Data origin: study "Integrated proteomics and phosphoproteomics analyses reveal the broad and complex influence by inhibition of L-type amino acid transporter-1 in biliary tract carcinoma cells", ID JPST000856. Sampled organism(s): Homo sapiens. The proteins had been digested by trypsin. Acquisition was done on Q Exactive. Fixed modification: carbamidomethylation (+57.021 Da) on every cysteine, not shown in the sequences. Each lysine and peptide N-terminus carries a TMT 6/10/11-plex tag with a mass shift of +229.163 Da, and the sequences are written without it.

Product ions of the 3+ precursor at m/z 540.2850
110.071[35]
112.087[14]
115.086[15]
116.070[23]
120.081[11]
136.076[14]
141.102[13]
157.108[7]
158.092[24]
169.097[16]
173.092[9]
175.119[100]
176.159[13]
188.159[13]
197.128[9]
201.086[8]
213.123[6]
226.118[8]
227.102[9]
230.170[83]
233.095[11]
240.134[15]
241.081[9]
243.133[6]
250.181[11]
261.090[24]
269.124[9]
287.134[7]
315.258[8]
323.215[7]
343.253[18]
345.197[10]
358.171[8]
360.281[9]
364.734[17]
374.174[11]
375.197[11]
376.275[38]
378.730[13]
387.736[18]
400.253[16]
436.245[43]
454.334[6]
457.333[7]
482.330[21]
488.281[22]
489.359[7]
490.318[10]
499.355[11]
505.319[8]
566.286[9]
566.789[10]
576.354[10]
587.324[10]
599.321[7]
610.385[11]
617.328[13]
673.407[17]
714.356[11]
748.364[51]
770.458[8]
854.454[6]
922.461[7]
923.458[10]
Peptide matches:
- LRQEN(deam)MELAER (0.99)
Modifications: deamidation on N5
Molecular formula: C64[13C]4H116N19[15N]O23S
Bonds covered: 8 of 10
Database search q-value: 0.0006
Protein match: Alpha-taxilin (TXLNA, P40222)
Location: 298-308
Protein's organism: Homo sapiens
What each peak is: 175.119 -> y1 | 230.170 -> whole tag | 748.364 -> y6 | 436.245 -> b5 2+ | 158.092 -> y1-NH3 | 488.281 -> y4 | 482.330 -> b2-NH3 | 343.253 -> b1 | 112.087 -> immonium R-NH3 | 617.328 -> y5 | 378.730 -> b4 2+ | 374.174 -> int(MEL) | 714.356 -> b10-NH3 2+ | 610.385 -> b3-NH3 | 499.355 -> b2 | 375.197 -> y3 | 250.181 -> b2 2+ | 566.789 -> b7 2+ isotope | 566.286 -> b7 2+ | 358.171 -> y3-NH3 | 315.258 -> a1 | 157.108 -> y1-H2O | 287.134 -> y2-NH3 | 854.454 -> b5-NH3